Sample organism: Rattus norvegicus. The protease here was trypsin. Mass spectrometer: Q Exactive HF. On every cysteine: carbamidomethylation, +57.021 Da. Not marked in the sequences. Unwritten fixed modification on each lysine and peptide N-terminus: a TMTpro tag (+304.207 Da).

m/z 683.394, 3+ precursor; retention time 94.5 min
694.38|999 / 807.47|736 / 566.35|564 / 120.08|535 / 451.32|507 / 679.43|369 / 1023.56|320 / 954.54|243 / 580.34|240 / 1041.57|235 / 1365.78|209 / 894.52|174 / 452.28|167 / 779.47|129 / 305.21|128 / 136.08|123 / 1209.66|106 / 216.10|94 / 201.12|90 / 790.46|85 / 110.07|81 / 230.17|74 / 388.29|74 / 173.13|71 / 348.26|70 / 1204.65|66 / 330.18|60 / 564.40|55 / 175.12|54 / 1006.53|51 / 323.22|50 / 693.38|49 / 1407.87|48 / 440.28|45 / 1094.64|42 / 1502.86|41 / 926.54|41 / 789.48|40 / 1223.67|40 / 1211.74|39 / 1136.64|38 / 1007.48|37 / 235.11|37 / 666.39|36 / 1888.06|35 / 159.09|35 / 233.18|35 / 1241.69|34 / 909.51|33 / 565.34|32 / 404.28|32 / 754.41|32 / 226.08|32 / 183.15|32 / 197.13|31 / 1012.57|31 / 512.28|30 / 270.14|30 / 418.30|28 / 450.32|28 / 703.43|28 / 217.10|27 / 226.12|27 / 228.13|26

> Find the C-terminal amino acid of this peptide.
Lysine, i.e. K.

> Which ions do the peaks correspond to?
* 451.32 = y(1)
* 566.35 = y(2)
* 679.43 = y(3)
* 894.52 = y(5)
* 1094.64 = y(7)
* 452.28 = b(1)
* 580.34 = b(2)
* 694.38 = b(3)
* 807.47 = b(4)
* 954.54 = b(5)
* 1041.57 = b(6)
* 1241.69 = b(8)
* 789.48 = y(4)-H2O
* 790.46 = y(4)-NH3
* 1023.56 = b(6)-H2O
* 1136.64 = b(7)-H2O
* 1223.67 = b(8)-H2O
* 666.39 = a(3)
* 779.47 = a(4)
* 926.54 = a(5)
* 173.13 = int. SL-CO
* 201.12 = int. SL
* 216.10 = int. SQ
* 217.10 = int. FS-H2O
* 228.13 = int. NL
* 235.11 = int. FS
* 120.08 = imm F
* 305.21 = intact tag

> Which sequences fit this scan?
1) FQNLFSLSQLDK	very strong

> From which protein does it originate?
Complex I assembly factor ACAD9, mitochondrial (Acad9, B1WC61), residues 581 to 592 (not unique: other genes encoding it, 1).

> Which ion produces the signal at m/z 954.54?
The ion at m/z 954.54 is b(5), corresponding to the first 5 residues (FQNLF), charge 1+.

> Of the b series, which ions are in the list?
b1, b2, b3, b4, b5, b6 and b8.